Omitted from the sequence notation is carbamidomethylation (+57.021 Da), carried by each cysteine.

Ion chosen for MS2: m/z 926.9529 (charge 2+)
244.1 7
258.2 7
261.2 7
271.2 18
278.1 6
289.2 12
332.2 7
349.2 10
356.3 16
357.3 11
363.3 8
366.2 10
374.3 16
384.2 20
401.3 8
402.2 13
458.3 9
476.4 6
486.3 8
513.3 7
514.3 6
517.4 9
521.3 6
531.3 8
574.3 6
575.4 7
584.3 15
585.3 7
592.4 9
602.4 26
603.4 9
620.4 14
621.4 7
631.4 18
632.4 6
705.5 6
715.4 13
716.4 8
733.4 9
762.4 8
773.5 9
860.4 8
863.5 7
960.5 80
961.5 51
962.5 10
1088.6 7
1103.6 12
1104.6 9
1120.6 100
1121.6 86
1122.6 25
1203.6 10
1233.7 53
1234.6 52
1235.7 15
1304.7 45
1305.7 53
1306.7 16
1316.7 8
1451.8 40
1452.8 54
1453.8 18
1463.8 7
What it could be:
#1 GSGSIFAICPTMNQLEK, probability 99%
PTMs: only the fixed ones
Calculated mass: 1851.8859 Da
Precursor mass error: +2.9 ppm
Share of listed intensity explained: 66%
Precursor neutral mass: 1851.891 Da
Order not shown by the fragments: G1-S4, Q14-K17
Assigned peaks:
517.4 y4
631.4 y5
762.4 y6
863.5 y7
960.5 y8
1120.6 y9
1233.7 y10
1304.7 y11
1451.8 y12
289.2 b4
402.2 b5
620.4 b7
733.4 b8
258.2 y2-H2O
1103.6 y9-NH3
271.2 b4-H2O
384.2 b5-H2O
531.3 b6-H2O
602.4 b7-H2O
715.4 b8-H2O
261.2 a4
374.3 a5
521.3 a6
592.4 a7
705.5 a8
603.4 b7-H2O+i
621.4 b7+i
632.4 y5+i
961.5 y8+i
1104.6 y9-NH3+i
1121.6 y9+i
1234.6 y10+i

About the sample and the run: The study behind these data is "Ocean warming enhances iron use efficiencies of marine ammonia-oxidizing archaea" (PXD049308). The origin of the sample is Nitrosopumilus maritimus SCM1. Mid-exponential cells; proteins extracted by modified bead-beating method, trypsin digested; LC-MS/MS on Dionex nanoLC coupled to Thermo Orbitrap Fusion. The sample: strain: SCM1; material: whole cells; medium: trace metal clean medium with 1 mM ammonia. Proteins were subjected to digestion with trypsin. Tandem mass spectra were obtained on Orbitrap Fusion. Fragment m/z values are accurate only to about 0.5.